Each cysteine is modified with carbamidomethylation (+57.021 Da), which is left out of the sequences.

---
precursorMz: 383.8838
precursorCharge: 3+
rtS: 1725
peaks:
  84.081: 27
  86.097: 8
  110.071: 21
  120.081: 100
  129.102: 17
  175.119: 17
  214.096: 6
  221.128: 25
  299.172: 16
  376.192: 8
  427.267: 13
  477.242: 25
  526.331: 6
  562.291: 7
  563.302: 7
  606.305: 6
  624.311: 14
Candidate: KVGAAVFTSNR
Reliability: very strong, 99%
Mods: none
Explained intensity: 72%
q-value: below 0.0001
Neutral mass: 1148.630 Da
Order taken from the database: K1-A5, S9-N10
Explained peaks: 84.081 Imm-K-NH3, 120.081 Imm-F, 175.119 y1, 299.172 internal VGAA, 376.192 y3, 427.267 b5, 477.242 y4, 526.331 b6, 606.305 y5-H2O, 624.311 y5

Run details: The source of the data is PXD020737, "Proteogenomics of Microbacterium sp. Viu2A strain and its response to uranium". Sample organism: Microbacterium sp. The sample: strain: Viu2A. Digestion was done with trypsin. The measurements were made on Q Exactive HF.